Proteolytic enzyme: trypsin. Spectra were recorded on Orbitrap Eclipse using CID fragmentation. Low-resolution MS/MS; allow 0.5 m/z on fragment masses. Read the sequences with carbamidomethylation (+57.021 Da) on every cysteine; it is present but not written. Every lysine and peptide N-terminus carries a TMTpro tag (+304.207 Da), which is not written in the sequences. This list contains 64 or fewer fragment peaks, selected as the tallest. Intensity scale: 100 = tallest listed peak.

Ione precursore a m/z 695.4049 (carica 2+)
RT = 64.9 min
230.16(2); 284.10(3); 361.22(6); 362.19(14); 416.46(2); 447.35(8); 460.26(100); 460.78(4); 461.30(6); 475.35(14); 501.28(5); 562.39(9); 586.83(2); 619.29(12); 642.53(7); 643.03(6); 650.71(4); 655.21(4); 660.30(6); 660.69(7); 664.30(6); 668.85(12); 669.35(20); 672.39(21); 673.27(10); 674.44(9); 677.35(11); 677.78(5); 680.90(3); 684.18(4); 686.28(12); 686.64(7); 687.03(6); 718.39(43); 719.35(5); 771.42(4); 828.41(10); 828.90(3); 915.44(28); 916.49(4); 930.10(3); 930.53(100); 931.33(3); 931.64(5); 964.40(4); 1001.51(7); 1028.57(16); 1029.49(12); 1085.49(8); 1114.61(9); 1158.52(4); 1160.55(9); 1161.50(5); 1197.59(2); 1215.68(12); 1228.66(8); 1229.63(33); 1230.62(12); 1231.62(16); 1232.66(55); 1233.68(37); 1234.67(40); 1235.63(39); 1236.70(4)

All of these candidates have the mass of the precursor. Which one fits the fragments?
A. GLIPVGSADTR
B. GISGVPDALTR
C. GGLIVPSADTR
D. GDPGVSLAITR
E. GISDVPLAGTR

Option B, GISGVPDALTR. Matched ions (b and y): 6 for A, 15 for B, 4 for C, 8 for D and 9 for E.

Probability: 99%
Annotated peaks:
- 460.26: y4
- 672.39: y6 +PD
- 771.42: y7 +V
- 828.41: y8 +G
- 915.44: y9 +S
- 1028.57: y10 +I
- 362.19: b1 +G
- 475.35: b2 +I
- 562.39: b3 +S
- 619.29: b4 +G
- 718.39: b5 +V
- 930.53: b7 +PD
- 1001.51: b8 +A
- 1114.61: b9 +L
- 1215.68: b10 +T
- 1197.59: b10-18
- 447.35: a2
- 686.28: p-18^2+
- 673.27: y6 13C
- 719.35: b5 13C
- 916.49: y9 13C
- 1029.49: y10 13C